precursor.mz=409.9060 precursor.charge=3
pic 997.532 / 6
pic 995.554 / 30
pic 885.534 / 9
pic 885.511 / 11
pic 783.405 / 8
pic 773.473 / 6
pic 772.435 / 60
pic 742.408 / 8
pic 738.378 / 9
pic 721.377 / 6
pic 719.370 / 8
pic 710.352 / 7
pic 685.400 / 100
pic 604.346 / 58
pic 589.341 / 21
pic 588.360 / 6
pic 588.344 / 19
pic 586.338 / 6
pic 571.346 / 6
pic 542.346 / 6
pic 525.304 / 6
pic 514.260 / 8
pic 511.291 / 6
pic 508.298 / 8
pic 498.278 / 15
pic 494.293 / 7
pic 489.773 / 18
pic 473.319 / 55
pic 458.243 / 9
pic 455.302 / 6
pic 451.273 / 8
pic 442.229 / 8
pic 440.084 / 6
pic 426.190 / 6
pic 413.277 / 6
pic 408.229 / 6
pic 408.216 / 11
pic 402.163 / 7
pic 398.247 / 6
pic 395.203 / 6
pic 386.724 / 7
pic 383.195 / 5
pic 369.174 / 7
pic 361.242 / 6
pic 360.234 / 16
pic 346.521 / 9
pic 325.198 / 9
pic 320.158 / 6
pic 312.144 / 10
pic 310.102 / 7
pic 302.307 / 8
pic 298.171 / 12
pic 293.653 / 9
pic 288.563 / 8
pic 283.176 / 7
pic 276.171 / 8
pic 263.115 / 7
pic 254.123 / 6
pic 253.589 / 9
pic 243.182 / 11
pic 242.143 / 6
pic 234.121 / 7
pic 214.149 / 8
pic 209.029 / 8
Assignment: LTQLSPDLGKR - 0.99
PTMs: none; Calculated mass: 1226.6983 Da; Error: -1.7 ppm; Intensity explained: 42%; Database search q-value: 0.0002; Protein match: Arginine N-succinyltransferase, beta chain (CCNA_00617, A0A0H3C7E0)
Labelled peaks:
pic 997.532 / 6 = n/a
pic 995.554 / 30 = y9-H2O
pic 885.534 / 9 = n/a
pic 885.511 / 11 = y8
pic 783.405 / 8 = n/a
pic 773.473 / 6 = n/a
pic 772.435 / 60 = y7
pic 742.408 / 8 = n/a
pic 738.378 / 9 = n/a
pic 721.377 / 6 = n/a
pic 719.370 / 8 = n/a
pic 710.352 / 7 = n/a
pic 685.400 / 100 = y6
pic 604.346 / 58 = n/a
pic 589.341 / 21 = n/a
pic 588.360 / 6 = n/a
pic 588.344 / 19 = y5
pic 586.338 / 6 = n/a
pic 571.346 / 6 = n/a
pic 542.346 / 6 = n/a
pic 525.304 / 6 = b5-H2O
pic 514.260 / 8 = n/a
pic 511.291 / 6 = internal PDLGK
pic 508.298 / 8 = n/a
pic 498.278 / 15 = y9-H2O++
pic 494.293 / 7 = n/a
pic 489.773 / 18 = n/a
pic 473.319 / 55 = y4
pic 458.243 / 9 = n/a
pic 455.302 / 6 = n/a
pic 451.273 / 8 = n/a
pic 442.229 / 8 = n/a
pic 440.084 / 6 = n/a
pic 426.190 / 6 = n/a
pic 413.277 / 6 = n/a
pic 408.229 / 6 = n/a
pic 408.216 / 11 = n/a
pic 402.163 / 7 = n/a
pic 398.247 / 6 = n/a
pic 395.203 / 6 = n/a
pic 386.724 / 7 = y7++
pic 383.195 / 5 = internal PDLG
pic 369.174 / 7 = n/a
pic 361.242 / 6 = n/a
pic 360.234 / 16 = y3
pic 346.521 / 9 = n/a
pic 325.198 / 9 = n/a
pic 320.158 / 6 = n/a
pic 312.144 / 10 = n/a
pic 310.102 / 7 = n/a
pic 302.307 / 8 = n/a
pic 298.171 / 12 = n/a
pic 293.653 / 9 = n/a
pic 288.563 / 8 = n/a
pic 283.176 / 7 = n/a
pic 276.171 / 8 = n/a
pic 263.115 / 7 = n/a
pic 254.123 / 6 = n/a
pic 253.589 / 9 = n/a
pic 243.182 / 11 = n/a
pic 242.143 / 6 = n/a
pic 234.121 / 7 = n/a
pic 214.149 / 8 = n/a
pic 209.029 / 8 = n/a

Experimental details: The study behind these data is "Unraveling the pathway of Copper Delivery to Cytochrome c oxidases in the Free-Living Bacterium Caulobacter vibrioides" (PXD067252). Source species: Caulobacter vibrioides NA1000. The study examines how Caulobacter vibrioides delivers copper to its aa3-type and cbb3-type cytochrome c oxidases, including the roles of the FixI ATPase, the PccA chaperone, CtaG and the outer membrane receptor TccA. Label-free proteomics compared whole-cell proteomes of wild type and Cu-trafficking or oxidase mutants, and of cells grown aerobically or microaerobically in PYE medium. Enzyme used for proteolysis: trypsin. Measured on timsTOF Pro.